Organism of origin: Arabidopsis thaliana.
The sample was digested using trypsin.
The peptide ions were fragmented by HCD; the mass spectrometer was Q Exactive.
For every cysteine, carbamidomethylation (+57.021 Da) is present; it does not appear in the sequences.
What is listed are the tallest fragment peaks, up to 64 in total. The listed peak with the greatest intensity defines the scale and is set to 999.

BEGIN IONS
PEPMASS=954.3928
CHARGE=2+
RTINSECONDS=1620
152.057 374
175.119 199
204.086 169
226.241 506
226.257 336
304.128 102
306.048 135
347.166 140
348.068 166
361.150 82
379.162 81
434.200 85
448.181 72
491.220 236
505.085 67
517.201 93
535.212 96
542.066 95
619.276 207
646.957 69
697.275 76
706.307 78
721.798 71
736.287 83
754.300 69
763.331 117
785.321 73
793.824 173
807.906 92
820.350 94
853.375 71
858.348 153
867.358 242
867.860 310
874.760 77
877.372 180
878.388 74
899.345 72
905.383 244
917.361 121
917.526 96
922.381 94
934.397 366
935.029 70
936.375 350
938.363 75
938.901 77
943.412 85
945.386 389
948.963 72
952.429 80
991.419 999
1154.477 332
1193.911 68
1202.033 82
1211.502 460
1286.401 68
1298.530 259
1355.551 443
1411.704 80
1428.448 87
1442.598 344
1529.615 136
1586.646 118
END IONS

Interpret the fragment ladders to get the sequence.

With m/z 954.3928 and charge 2+, the precursor has a neutral mass of 1906.771 Da.

y ladder, starting at 19.018 for water plus a proton, read from the C-terminus:
y1 175.119: +156.101 = R
y3 347.166: +172.047 = maybe D + G; order not shown
y4 434.200: +87.034 = S
y5 491.220: +57.020 = G
y ion 619.276: +128.056 = maybe Q, or A + G; order not shown
y ion 706.307: +87.031 = S
y ion 763.331: +57.024 = G
y ion 820.350: +57.019 = G
y ion 877.372: +57.022 = G
y ion 934.397: +57.025 = G
y ion 991.419: +57.022 = G
y ion 1154.477: +163.058 = Y
y ion 1211.502: +57.025 = G
y ion 1298.530: +87.028 = S
y ion 1355.551: +57.021 = G
y ion 1442.598: +87.047 = S
y ion 1529.615: +87.017 = S
y ion 1586.646: +57.031 = G
From the final y ion to the full peptide (MH+): 321.13 = a stretch that the mass alone does not identify

The b series goes from the N-terminus, and its starting value is a proton (1.007):
b ion 379.162: +378.155 = a stretch that the mass alone does not identify
b ion 697.275: +318.113 = a stretch that the mass alone does not identify
b ion 754.300: +57.025 = G
b ion 917.361: +163.061 = Y

So far the sequence reads {321.13}GSSGSGYGGGGGS{128.056}GS{172.047}R, with masses in place of the unread parts.

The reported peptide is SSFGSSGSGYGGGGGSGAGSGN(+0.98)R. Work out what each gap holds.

SSF accounts for the 321.13 gap (calc. 321.132).
GA accounts for the 128.056 gap (calc. 128.059).
GN(+0.98) accounts for the 172.047 gap (calc. 172.048).
The peptide's calculated mass is 1906.768 Da.

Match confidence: probable
Explained peaks: 991.419 (y13); 1211.502 (y15); 1355.551 (y17); 945.386 (precursor-H2O++); 934.397 (y12); 1442.598 (y18); 1154.477 (y14); 867.860 (y21++ M+1); 1298.530 (y16); 867.358 (y21++); 491.220 (y5); 619.276 (y7); 175.119 (y1); 877.372 (y11); 793.824 (y20++); 858.348 (y21-H2O++); 347.166 (y3); 1529.615 (y19); 917.361 (b10); 1586.646 (y20); 763.331 (y9); 304.128 (b3-H2O); 535.212 (b6-H2O); 820.350 (y10); 434.200 (y4); 736.287 (b9-H2O); 361.150 (b4-H2O); 379.162 (b4); 706.307 (y8); 697.275 (b8); 785.321 (y20-NH3++); 448.181 (b5-H2O); 899.345 (b10-H2O); 721.798 (y18++); 754.300 (b9)